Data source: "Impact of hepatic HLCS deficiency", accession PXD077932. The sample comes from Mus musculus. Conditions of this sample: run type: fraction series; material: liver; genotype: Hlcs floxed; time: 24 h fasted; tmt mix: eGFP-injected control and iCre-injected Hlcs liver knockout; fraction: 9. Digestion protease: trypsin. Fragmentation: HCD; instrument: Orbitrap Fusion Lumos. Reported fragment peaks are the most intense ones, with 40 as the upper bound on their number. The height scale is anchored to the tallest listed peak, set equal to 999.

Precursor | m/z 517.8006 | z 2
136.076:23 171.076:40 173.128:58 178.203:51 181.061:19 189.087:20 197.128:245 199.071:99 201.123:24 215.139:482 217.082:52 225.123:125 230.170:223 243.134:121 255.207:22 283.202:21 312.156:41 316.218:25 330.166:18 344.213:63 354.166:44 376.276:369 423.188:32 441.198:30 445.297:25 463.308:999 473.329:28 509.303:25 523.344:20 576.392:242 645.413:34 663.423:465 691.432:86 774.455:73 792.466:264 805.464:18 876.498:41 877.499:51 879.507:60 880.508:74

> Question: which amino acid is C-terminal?
That is lysine (K).

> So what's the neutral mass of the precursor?
(m/z − 1.00728) × 2 = 1033.587 Da.

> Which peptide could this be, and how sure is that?
ELESLSK(tmt) 99%

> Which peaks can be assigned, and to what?
int. SL-28 = 173.128, int. ES-28 = 189.087, int. ES-18 = 199.071, int. SL = 201.123, a2 = 215.139, int. ES = 217.082, b2-18 = 225.123, cleaved tag = 230.170, b2 = 243.134, int. LES-18 = 312.156, int. LES = 330.166, b3-18 = 354.166, y1 = 376.276, b4-18 = 441.198, y2-18 = 445.297, y2 = 463.308, y3 = 576.392, y4-18 = 645.413, y4 = 663.423, y5-18 = 774.455, y5 = 792.466